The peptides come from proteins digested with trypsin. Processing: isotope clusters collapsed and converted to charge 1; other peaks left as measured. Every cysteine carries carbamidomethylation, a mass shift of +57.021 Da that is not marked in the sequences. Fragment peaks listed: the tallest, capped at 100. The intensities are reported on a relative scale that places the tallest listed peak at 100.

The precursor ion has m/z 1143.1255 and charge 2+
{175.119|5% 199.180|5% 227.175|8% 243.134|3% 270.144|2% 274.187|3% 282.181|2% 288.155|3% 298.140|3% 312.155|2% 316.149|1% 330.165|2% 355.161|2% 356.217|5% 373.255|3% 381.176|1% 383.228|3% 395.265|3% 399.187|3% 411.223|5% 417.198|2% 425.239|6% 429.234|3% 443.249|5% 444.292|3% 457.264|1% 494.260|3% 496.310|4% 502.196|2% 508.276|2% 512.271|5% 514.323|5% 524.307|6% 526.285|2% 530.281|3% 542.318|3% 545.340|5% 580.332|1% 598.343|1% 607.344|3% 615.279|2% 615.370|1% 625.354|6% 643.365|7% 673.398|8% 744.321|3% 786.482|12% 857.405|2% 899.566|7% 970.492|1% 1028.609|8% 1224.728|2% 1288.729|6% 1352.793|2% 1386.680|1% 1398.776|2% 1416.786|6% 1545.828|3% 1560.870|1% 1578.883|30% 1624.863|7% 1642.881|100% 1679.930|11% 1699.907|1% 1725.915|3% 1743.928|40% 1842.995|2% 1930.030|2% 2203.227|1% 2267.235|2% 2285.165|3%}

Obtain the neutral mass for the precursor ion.
2284.236 Da, found by subtracting 1.00728 from the m/z and multiplying the difference by 2.

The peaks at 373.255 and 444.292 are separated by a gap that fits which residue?
The match is alanine (A): gap 71.037, residue mass 71.037.

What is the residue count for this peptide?
20 residues.

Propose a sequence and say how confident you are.
ILESVTPEQM[+15.9949]LEILQTAVVR (99%)

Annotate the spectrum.
1642.881	y14+
1743.928	y15+
1578.883	y14-CH4SO+
786.482	y7+
1679.930	y15-CH4SO+
227.175	b2+
673.398	y6+
1028.609	y9+
899.566	y8+
643.365	b6+
1624.863	y14-H2O+
524.307	b5-H2O+
1416.786	y12+
625.354	b6-H2O+
425.239	b4-H2O+
1288.729	y11+
545.340	y5+
356.217	b3+
199.180	a2+
443.249	b4+
514.323	a5+
175.119	y1+
274.187	y2+
542.318	b5+
444.292	y4+
288.155	internal SVT
373.255	y3+
298.140	internal ESV-H2O
429.234	internal LESV
243.134	internal LE
1725.915	y15-H2O+
1545.828	y13+
744.321	internal PEQM[+15.9949]LE
312.155	internal LES-H2O
417.198	internal ESVT
1224.728	y11-CH4SO+
1842.995	y16+
330.165	internal LES
1352.793	y12-CH4SO+
1930.030	y17+
355.161	internal PEQ
1398.776	y12-H2O+
270.144	internal SVT-H2O
615.279	internal PEQM[+15.9949]L
502.196	internal PEQM[+15.9949]
615.370	a6+
316.149	internal ESV
1386.680	b12+

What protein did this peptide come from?
UBP1-associated protein 2C-like (LOC104212589, A0A1U7UVX8, Nicotiana sylvestris), residues 32 to 51; it is shared, with other genes numbering 1.

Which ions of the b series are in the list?
b2, b3, b4, b5, b6 and b12.

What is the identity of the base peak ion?
That's y14+ at m/z 1642.881, in other words the last 14 residues (PEQMLEILQTAVVR), charge 1+.

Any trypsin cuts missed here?
None.